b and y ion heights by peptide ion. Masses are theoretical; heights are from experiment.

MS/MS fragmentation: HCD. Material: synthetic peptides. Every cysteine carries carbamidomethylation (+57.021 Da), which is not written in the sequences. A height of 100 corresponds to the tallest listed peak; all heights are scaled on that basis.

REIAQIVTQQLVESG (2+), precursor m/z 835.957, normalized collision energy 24
mz=1379.801 | rel_int=32 | id=b12
mz=1280.732 | rel_int=36 | id=b11
mz=1167.648 | rel_int=24 | id=b10
mz=1039.589 | rel_int=23 | id=b9
mz=960.500 | rel_int=5 | id=y9
mz=911.531 | rel_int=19 | id=b8
mz=861.431 | rel_int=7 | id=y8
mz=810.483 | rel_int=64 | id=b7
mz=798.441 | rel_int=16 | id=b14++
mz=760.384 | rel_int=12 | id=y7
mz=754.925 | rel_int=24 | id=b13++
mz=711.415 | rel_int=32 | id=b6
mz=690.404 | rel_int=34 | id=b12++
mz=640.870 | rel_int=100 | id=b11++
mz=632.325 | rel_int=10 | id=y6
mz=598.331 | rel_int=15 | id=b5
mz=584.328 | rel_int=84 | id=b10++
mz=520.298 | rel_int=8 | id=b9++
mz=504.266 | rel_int=4 | id=y5
mz=470.272 | rel_int=8 | id=b4
mz=456.269 | rel_int=6 | id=b8++
mz=405.745 | rel_int=5 | id=b7++
mz=399.235 | rel_int=6 | id=b3
mz=391.182 | rel_int=9 | id=y4
mz=292.114 | rel_int=16 | id=y3
mz=286.151 | rel_int=2 | id=b2
mz=163.071 | rel_int=5 | id=y2

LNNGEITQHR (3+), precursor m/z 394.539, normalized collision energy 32
mz=840.432 | rel_int=25 | id=y7
mz=783.411 | rel_int=13 | id=y6
mz=654.368 | rel_int=54 | id=y5
mz=541.284 | rel_int=100 | id=y4
mz=534.763 | rel_int=1 | id=y9++
mz=528.241 | rel_int=1 | id=b5
mz=477.741 | rel_int=3 | id=y8++
mz=440.236 | rel_int=31 | id=y3
mz=420.720 | rel_int=8 | id=y7++
mz=392.209 | rel_int=3 | id=y6++
mz=327.688 | rel_int=13 | id=y5++
mz=312.178 | rel_int=31 | id=y2
mz=271.146 | rel_int=11 | id=y4++
mz=228.134 | rel_int=13 | id=b2
mz=220.622 | rel_int=1 | id=y3++
mz=175.119 | rel_int=29 | id=y1

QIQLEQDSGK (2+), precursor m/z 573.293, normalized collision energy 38
mz=1017.521 | rel_int=4 | id=y9
mz=999.474 | rel_int=1 | id=b9
mz=904.437 | rel_int=27 | id=y8
mz=776.378 | rel_int=66 | id=y7
mz=663.294 | rel_int=71 | id=y6
mz=534.252 | rel_int=39 | id=y5
mz=483.293 | rel_int=1 | id=b4
mz=406.193 | rel_int=57 | id=y4
mz=370.208 | rel_int=9 | id=b3
mz=291.166 | rel_int=100 | id=y3
mz=242.150 | rel_int=36 | id=b2
mz=204.134 | rel_int=39 | id=y2
mz=147.113 | rel_int=32 | id=y1

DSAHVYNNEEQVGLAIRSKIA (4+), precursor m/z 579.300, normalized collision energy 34
mz=1030.422 | rel_int=8 | id=b9
mz=1027.662 | rel_int=10 | id=y10
mz=928.594 | rel_int=47 | id=y9
mz=901.380 | rel_int=24 | id=b8
mz=871.572 | rel_int=6 | id=y8
mz=787.337 | rel_int=26 | id=b7
mz=758.488 | rel_int=36 | id=y7
mz=707.407 | rel_int=8 | id=y13++
mz=673.294 | rel_int=29 | id=b6
mz=642.885 | rel_int=25 | id=y12++
mz=578.364 | rel_int=37 | id=y11++
mz=574.367 | rel_int=16 | id=y5
mz=515.715 | rel_int=13 | id=b9++
mz=514.335 | rel_int=63 | id=y10++
mz=510.231 | rel_int=53 | id=b5
mz=464.801 | rel_int=100 | id=y9++
mz=451.194 | rel_int=17 | id=b8++
mz=436.290 | rel_int=10 | id=y8++
mz=411.162 | rel_int=44 | id=b4
mz=394.172 | rel_int=14 | id=b7++
mz=379.748 | rel_int=14 | id=y7++
mz=344.229 | rel_int=3 | id=y6++
mz=331.234 | rel_int=3 | id=y3
mz=203.139 | rel_int=30 | id=y2
mz=203.066 | rel_int=10 | id=b2

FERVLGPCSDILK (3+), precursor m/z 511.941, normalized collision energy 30
mz=1274.620 | rel_int=1 | id=b11
mz=1161.536 | rel_int=5 | id=b10
mz=889.445 | rel_int=28 | id=y8
mz=832.423 | rel_int=27 | id=y7
mz=735.371 | rel_int=51 | id=y6
mz=702.393 | rel_int=100 | id=b6
mz=693.874 | rel_int=32 | id=y12++
mz=645.372 | rel_int=37 | id=b5
mz=637.814 | rel_int=1 | id=b11++
mz=629.353 | rel_int=27 | id=y11++
mz=581.271 | rel_int=2 | id=b10++
mz=575.340 | rel_int=40 | id=y5
mz=532.288 | rel_int=27 | id=b4
mz=488.308 | rel_int=6 | id=y4
mz=445.226 | rel_int=19 | id=y8++
mz=433.219 | rel_int=20 | id=b3
mz=416.715 | rel_int=63 | id=y7++
mz=400.227 | rel_int=4 | id=b7++
mz=373.281 | rel_int=12 | id=y3
mz=351.700 | rel_int=1 | id=b6++
mz=323.190 | rel_int=2 | id=b5++
mz=277.118 | rel_int=6 | id=b2
mz=266.648 | rel_int=4 | id=b4++
mz=260.197 | rel_int=15 | id=y2
mz=147.113 | rel_int=26 | id=y1

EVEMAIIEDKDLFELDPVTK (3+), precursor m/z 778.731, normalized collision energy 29
mz=1662.793 | rel_int=8 | id=b14
mz=1661.863 | rel_int=3 | id=y14
mz=1548.779 | rel_int=7 | id=y13
mz=1533.750 | rel_int=4 | id=b13
mz=1419.737 | rel_int=4 | id=y12
mz=1386.682 | rel_int=5 | id=b12
mz=1304.710 | rel_int=4 | id=y11
mz=1273.598 | rel_int=8 | id=b11
mz=1176.615 | rel_int=15 | id=y10
mz=1158.571 | rel_int=4 | id=b10
mz=1061.588 | rel_int=9 | id=y9
mz=1053.537 | rel_int=36 | id=y18++
mz=989.016 | rel_int=19 | id=y17++
mz=948.504 | rel_int=31 | id=y8
mz=923.496 | rel_int=38 | id=y16++
mz=887.977 | rel_int=40 | id=y15++
mz=831.435 | rel_int=51 | id=y14++
mz=801.435 | rel_int=35 | id=y7
mz=786.407 | rel_int=4 | id=b7
mz=774.893 | rel_int=16 | id=y13++
mz=710.372 | rel_int=10 | id=y12++
mz=672.393 | rel_int=30 | id=y6
mz=652.858 | rel_int=7 | id=y11++
mz=637.303 | rel_int=4 | id=b11++
mz=560.238 | rel_int=11 | id=b5
mz=559.309 | rel_int=22 | id=y5
mz=489.201 | rel_int=5 | id=b4
mz=444.282 | rel_int=100 | id=y4
mz=358.161 | rel_int=26 | id=b3
mz=248.160 | rel_int=24 | id=y2
mz=229.118 | rel_int=22 | id=b2
mz=147.113 | rel_int=9 | id=y1

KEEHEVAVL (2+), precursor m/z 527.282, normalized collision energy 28
mz=925.463 | rel_int=1 | id=y8
mz=922.463 | rel_int=19 | id=b8
mz=823.394 | rel_int=55 | id=b7
mz=796.420 | rel_int=1 | id=y7
mz=752.357 | rel_int=13 | id=b6
mz=667.377 | rel_int=1 | id=y6
mz=653.289 | rel_int=6 | id=b5
mz=524.246 | rel_int=4 | id=b4
mz=461.735 | rel_int=56 | id=b8++
mz=412.201 | rel_int=100 | id=b7++
mz=401.276 | rel_int=1 | id=y4
mz=387.187 | rel_int=1 | id=b3
mz=376.682 | rel_int=20 | id=b6++
mz=327.148 | rel_int=4 | id=b5++
mz=302.207 | rel_int=2 | id=y3
mz=258.145 | rel_int=1 | id=b2
mz=231.170 | rel_int=16 | id=y2
mz=132.102 | rel_int=13 | id=y1

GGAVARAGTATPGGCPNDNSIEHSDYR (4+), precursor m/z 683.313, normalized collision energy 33
mz=1446.624 | rel_int=18 | id=y12
mz=1235.529 | rel_int=6 | id=y10
mz=1120.502 | rel_int=12 | id=y9
mz=1006.459 | rel_int=6 | id=y8
mz=919.427 | rel_int=12 | id=y7
mz=913.485 | rel_int=79 | id=b11
mz=909.379 | rel_int=77 | id=y16++
mz=860.853 | rel_int=28 | id=y15++
mz=832.342 | rel_int=7 | id=y14++
mz=812.437 | rel_int=39 | id=b10
mz=806.343 | rel_int=38 | id=y6
mz=803.831 | rel_int=13 | id=y13++
mz=741.400 | rel_int=13 | id=b9
mz=723.816 | rel_int=70 | id=y12++
mz=677.300 | rel_int=36 | id=y5
mz=675.289 | rel_int=17 | id=y11++
mz=640.271 | rel_int=6 | id=y17+++
mz=618.268 | rel_int=6 | id=y10++
mz=606.588 | rel_int=77 | id=y16+++
mz=583.331 | rel_int=6 | id=b7
mz=562.794 | rel_int=5 | id=b14++
mz=560.755 | rel_int=4 | id=y9++
mz=555.230 | rel_int=5 | id=y14+++
mz=540.241 | rel_int=24 | id=y4
mz=536.223 | rel_int=4 | id=y13+++
mz=512.294 | rel_int=6 | id=b6
mz=482.880 | rel_int=5 | id=y12+++
mz=460.217 | rel_int=6 | id=y7++
mz=457.246 | rel_int=7 | id=b11++
mz=453.209 | rel_int=8 | id=y3
mz=338.182 | rel_int=100 | id=y2
mz=285.156 | rel_int=5 | id=b4
mz=186.087 | rel_int=18 | id=b3
mz=175.119 | rel_int=19 | id=y1
mz=115.050 | rel_int=3 | id=b2

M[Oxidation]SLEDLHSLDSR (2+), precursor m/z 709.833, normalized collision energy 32
mz=1271.623 | rel_int=5 | id=y11
mz=1184.591 | rel_int=10 | id=y10
mz=1157.514 | rel_int=8 | id=b10
mz=1071.506 | rel_int=29 | id=y9
mz=1042.487 | rel_int=1 | id=b9
mz=942.464 | rel_int=27 | id=y8
mz=929.403 | rel_int=2 | id=b8
mz=842.371 | rel_int=5 | id=b7
mz=827.437 | rel_int=22 | id=y7
mz=714.353 | rel_int=49 | id=y6
mz=705.312 | rel_int=3 | id=b6
mz=636.315 | rel_int=8 | id=y11++
mz=592.799 | rel_int=11 | id=y10++
mz=592.228 | rel_int=8 | id=b5
mz=577.294 | rel_int=39 | id=y5
mz=536.257 | rel_int=5 | id=y9++
mz=490.262 | rel_int=7 | id=y4
mz=477.201 | rel_int=4 | id=b4
mz=471.736 | rel_int=4 | id=y8++
mz=414.222 | rel_int=3 | id=y7++
mz=377.178 | rel_int=9 | id=y3
mz=357.680 | rel_int=5 | id=y6++
mz=348.159 | rel_int=19 | id=b3
mz=262.151 | rel_int=100 | id=y2
mz=235.075 | rel_int=26 | id=b2
mz=175.119 | rel_int=6 | id=y1

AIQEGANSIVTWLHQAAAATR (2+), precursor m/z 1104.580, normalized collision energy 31
mz=1895.972 | rel_int=8 | id=y18
mz=1790.918 | rel_int=5 | id=b17
mz=1766.930 | rel_int=16 | id=y17
mz=1719.881 | rel_int=4 | id=b16
mz=1709.908 | rel_int=6 | id=y16
mz=1648.844 | rel_int=7 | id=b15
mz=1638.871 | rel_int=24 | id=y15
mz=1524.828 | rel_int=25 | id=y14
mz=1520.786 | rel_int=5 | id=b14
mz=1437.796 | rel_int=27 | id=y13
mz=1383.727 | rel_int=6 | id=b13
mz=1324.712 | rel_int=89 | id=y12
mz=1225.644 | rel_int=100 | id=y11
mz=1124.596 | rel_int=54 | id=y10
mz=1084.563 | rel_int=5 | id=b11
mz=1012.519 | rel_int=18 | id=y19++
mz=983.516 | rel_int=4 | id=b10
mz=948.490 | rel_int=14 | id=y18++
mz=938.517 | rel_int=63 | id=y9
mz=883.968 | rel_int=14 | id=y17++
mz=855.458 | rel_int=5 | id=y16++
mz=825.433 | rel_int=95 | id=y8
mz=819.939 | rel_int=11 | id=y15++
mz=771.363 | rel_int=16 | id=b8
mz=762.918 | rel_int=5 | id=y14++
mz=688.374 | rel_int=53 | id=y7
mz=684.331 | rel_int=9 | id=b7
mz=613.325 | rel_int=4 | id=y11++
mz=570.288 | rel_int=17 | id=b6
mz=560.315 | rel_int=43 | id=y6
mz=499.251 | rel_int=12 | id=b5
mz=489.278 | rel_int=27 | id=y5
mz=442.230 | rel_int=17 | id=b4
mz=418.241 | rel_int=23 | id=y4
mz=347.204 | rel_int=17 | id=y3
mz=313.187 | rel_int=27 | id=b3
mz=276.167 | rel_int=12 | id=y2
mz=185.128 | rel_int=14 | id=b2
mz=175.119 | rel_int=19 | id=y1

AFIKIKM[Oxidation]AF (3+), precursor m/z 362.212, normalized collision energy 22
mz=866.517 | rel_int=1 | id=y7
mz=848.506 | rel_int=1 | id=b7
mz=753.433 | rel_int=17 | id=y6
mz=625.338 | rel_int=22 | id=y5
mz=573.376 | rel_int=1 | id=b5
mz=512.254 | rel_int=6 | id=y4
mz=507.296 | rel_int=76 | id=y8++
mz=460.275 | rel_int=3 | id=b8++
mz=433.762 | rel_int=100 | id=y7++
mz=424.757 | rel_int=6 | id=b7++
mz=384.159 | rel_int=3 | id=y3
mz=377.220 | rel_int=18 | id=y6++
mz=332.197 | rel_int=1 | id=b3
mz=237.123 | rel_int=2 | id=y2
mz=219.113 | rel_int=13 | id=b2
mz=166.086 | rel_int=9 | id=y1

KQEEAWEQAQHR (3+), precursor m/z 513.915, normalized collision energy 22
mz=1100.501 | rel_int=4 | id=b9
mz=1029.464 | rel_int=2 | id=b8
mz=901.405 | rel_int=17 | id=b7
mz=772.362 | rel_int=28 | id=b6
mz=768.375 | rel_int=15 | id=y6
mz=706.321 | rel_int=100 | id=y11++
mz=683.313 | rel_int=10 | id=b11++
mz=642.292 | rel_int=30 | id=y10++
mz=639.332 | rel_int=39 | id=y5
mz=586.283 | rel_int=22 | id=b5
mz=577.771 | rel_int=4 | id=y9++
mz=550.754 | rel_int=9 | id=b9++
mz=515.246 | rel_int=16 | id=b4
mz=515.235 | rel_int=16 | id=b8++
mz=511.274 | rel_int=42 | id=y4
mz=477.731 | rel_int=7 | id=y7++
mz=451.206 | rel_int=16 | id=b7++
mz=440.236 | rel_int=18 | id=y3
mz=386.685 | rel_int=12 | id=b6++
mz=386.203 | rel_int=2 | id=b3
mz=384.691 | rel_int=13 | id=y6++
mz=320.170 | rel_int=19 | id=y5++
mz=312.178 | rel_int=11 | id=y2
mz=257.161 | rel_int=3 | id=b2
mz=256.140 | rel_int=7 | id=y4++
mz=175.119 | rel_int=8 | id=y1